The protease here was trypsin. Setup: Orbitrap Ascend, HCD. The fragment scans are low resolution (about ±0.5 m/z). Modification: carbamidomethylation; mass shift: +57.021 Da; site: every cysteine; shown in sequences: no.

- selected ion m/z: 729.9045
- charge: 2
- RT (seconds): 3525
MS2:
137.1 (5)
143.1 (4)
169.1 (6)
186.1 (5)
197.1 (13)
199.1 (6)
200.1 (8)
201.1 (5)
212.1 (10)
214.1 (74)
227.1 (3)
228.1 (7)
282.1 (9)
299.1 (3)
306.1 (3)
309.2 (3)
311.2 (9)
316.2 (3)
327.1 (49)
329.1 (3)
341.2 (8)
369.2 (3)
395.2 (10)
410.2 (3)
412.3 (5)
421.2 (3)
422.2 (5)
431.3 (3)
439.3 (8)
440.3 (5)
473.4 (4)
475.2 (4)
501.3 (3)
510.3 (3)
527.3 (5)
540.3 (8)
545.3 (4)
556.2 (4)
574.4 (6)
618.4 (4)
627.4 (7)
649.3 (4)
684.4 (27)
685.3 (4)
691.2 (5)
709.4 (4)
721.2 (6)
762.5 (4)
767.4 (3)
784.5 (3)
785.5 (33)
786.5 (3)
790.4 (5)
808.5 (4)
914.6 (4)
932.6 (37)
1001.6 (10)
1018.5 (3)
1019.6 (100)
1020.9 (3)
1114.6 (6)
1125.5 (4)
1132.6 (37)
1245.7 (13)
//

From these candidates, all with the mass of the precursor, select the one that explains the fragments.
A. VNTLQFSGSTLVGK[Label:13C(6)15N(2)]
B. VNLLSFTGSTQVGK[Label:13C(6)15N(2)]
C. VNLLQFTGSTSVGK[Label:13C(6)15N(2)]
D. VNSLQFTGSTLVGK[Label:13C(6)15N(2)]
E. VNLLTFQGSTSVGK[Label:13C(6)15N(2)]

VNLLSFTGSTQVGK[Label:13C(6)15N(2)], choice B.

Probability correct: 99%
Annotated peaks: 137.1 -> y1-H2O; 186.1 -> a2; 197.1 -> b2-NH3; 212.1 -> y2; 214.1 -> b2; 299.1 -> a3; 309.2 -> b3-H2O; 311.2 -> y3; 327.1 -> b3; 412.3 -> a4; 439.3 -> y4; 527.3 -> b5; 540.3 -> y5; 627.4 -> y6; 684.4 -> y7; 685.3 -> y7 iso1; 767.4 -> y8-H2O; 785.5 -> y8; 786.5 -> y8 iso1; 914.6 -> y9-H2O; 932.6 -> y9; 1001.6 -> y10-H2O; 1019.6 -> y10; 1114.6 -> y11-H2O; 1132.6 -> y11; 1245.7 -> y12